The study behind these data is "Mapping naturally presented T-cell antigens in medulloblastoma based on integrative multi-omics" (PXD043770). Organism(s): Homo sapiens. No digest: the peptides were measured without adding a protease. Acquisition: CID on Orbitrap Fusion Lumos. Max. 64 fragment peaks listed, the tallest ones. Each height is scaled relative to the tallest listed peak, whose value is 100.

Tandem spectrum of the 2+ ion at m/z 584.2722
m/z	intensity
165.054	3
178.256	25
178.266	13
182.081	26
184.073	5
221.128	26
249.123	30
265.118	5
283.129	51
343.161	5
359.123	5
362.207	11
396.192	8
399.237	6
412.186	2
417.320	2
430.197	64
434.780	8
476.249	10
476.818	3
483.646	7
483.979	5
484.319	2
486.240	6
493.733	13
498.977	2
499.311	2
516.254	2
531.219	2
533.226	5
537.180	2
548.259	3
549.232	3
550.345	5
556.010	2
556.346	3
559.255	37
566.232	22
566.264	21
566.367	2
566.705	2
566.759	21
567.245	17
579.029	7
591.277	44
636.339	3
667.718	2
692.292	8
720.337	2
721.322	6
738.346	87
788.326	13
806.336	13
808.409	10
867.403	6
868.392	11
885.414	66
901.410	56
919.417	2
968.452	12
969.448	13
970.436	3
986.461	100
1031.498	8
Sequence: TFINDFFTY
Match confidence: near certain, 99%
Also possible: none
Modifications: none | Chemical formula: C58H74N10O16 | Cleavages seen: 7 of 8 | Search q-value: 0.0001 | Protein: Protein-arginine deiminase type-4 (PADI4, Q9UM07) | Position in protein: 628-636 | Measured neutral mass: 1166.530 Da
Peak assignments: y1 at 182.081 | a2 at 221.128 | b2 at 249.123 | y2-H2O at 265.118 | y2 at 283.129 | IND internal at 343.161 | b3 at 362.207 | FFT internal at 396.192 | y3-H2O at 412.186 | y3 at 430.197 | b4 at 476.249 | y4-H2O at 559.255 | b5 at 591.277 | y5 at 692.292 | b6-H2O at 720.337 | b6-NH3 at 721.322 | b6 at 738.346 | y6-H2O at 788.326 | y6 at 806.336 | b7-H2O at 867.403 | b7-NH3 at 868.392 | b7 at 885.414 | y7-H2O at 901.410 | y7 at 919.417 | b8-H2O at 968.452 | b8-H2O M+1 at 969.448 | b8 at 986.461